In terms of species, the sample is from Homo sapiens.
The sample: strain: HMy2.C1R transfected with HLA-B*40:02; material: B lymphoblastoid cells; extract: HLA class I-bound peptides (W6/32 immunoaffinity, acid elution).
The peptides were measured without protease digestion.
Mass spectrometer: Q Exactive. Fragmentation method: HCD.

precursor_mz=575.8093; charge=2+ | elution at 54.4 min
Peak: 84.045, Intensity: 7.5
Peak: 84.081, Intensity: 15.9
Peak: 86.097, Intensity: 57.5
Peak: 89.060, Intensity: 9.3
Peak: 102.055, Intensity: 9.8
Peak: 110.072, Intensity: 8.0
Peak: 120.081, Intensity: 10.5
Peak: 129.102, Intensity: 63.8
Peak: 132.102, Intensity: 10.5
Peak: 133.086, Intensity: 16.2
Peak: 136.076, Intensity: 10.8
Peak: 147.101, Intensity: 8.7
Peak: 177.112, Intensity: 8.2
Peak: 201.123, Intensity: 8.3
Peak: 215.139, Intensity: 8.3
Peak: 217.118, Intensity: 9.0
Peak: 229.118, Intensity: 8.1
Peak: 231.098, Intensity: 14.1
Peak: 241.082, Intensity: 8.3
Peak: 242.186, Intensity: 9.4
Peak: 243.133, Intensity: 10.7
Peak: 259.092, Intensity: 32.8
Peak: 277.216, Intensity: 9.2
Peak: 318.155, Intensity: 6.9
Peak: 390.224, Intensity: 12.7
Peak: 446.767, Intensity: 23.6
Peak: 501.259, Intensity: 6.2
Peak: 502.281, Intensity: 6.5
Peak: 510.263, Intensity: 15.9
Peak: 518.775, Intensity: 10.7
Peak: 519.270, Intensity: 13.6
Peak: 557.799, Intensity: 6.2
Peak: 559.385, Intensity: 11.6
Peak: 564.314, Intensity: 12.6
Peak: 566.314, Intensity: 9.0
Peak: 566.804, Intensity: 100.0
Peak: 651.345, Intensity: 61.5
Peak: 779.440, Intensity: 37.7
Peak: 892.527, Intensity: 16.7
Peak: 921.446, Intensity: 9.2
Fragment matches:
132.102,y1 +L
564.314,y4 +FRE
651.345,y5 +S
779.440,y6 +K
390.224,y6(2+)
892.527,y7 +I
446.767,y7(2+)
259.092,b2 +EE
510.263,b8(2+)
243.133,y2-18
502.281,y8-18(2+)
241.082,b2-18
501.259,b8-18(2+)
102.055,a1
231.098,a2
566.804,p-18(2+)
242.186,IK internal
84.045,imm. E-18
84.081,imm. K-17
86.097,imm. L/I
120.081,imm. F
Call: EEIKSFREL
Est. probability: 99%
Other contenders: none
Modifications: none
Intensity explained: 67%
Bonds covered: 5 of 8
Species: Homo sapiens
Order taken from the database: F6-E8